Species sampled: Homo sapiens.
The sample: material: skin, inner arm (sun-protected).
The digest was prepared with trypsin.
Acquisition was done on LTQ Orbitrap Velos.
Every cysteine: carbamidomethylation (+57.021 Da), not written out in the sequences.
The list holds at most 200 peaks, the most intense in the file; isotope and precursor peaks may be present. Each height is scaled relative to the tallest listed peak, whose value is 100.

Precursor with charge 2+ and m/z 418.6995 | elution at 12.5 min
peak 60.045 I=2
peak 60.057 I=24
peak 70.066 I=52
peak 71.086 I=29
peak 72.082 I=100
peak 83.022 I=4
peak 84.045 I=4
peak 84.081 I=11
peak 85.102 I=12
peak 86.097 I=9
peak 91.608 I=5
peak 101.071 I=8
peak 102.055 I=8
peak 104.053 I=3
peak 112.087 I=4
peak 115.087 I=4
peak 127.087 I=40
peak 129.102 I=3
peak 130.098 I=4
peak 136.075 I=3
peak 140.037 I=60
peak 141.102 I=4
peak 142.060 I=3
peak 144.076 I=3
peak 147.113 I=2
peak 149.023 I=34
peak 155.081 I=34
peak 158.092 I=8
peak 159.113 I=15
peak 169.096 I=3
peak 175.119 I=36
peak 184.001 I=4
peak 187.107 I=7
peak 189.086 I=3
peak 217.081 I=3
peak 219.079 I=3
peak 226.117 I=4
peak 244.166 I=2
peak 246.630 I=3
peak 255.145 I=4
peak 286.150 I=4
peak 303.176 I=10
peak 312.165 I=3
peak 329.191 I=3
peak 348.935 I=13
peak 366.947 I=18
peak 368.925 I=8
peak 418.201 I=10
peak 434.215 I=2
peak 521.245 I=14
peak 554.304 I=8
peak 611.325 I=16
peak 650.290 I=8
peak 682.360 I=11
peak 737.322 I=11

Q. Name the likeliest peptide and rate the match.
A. VSESMQR - 0.99

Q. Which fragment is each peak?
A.
60.045	immonium S
72.082	immonium V
84.045	immonium E-H2O
101.071	immonium Q
102.055	immonium E
104.053	immonium M
112.087	immonium R-NH3
158.092	y1-NH3
159.113	a2
169.096	b2-H2O
175.119	y1
187.107	b2
286.150	y2-NH3
303.176	y2
434.215	y3
521.245	y4
650.290	y5
737.322	y6
Apparently also in the isolation window: GPAGPQGPR, 2+, precursor 418.72. Ions: b2 155.081, b3 226.117, y3 329.191, y5 554.304, y6 611.325, y7 682.360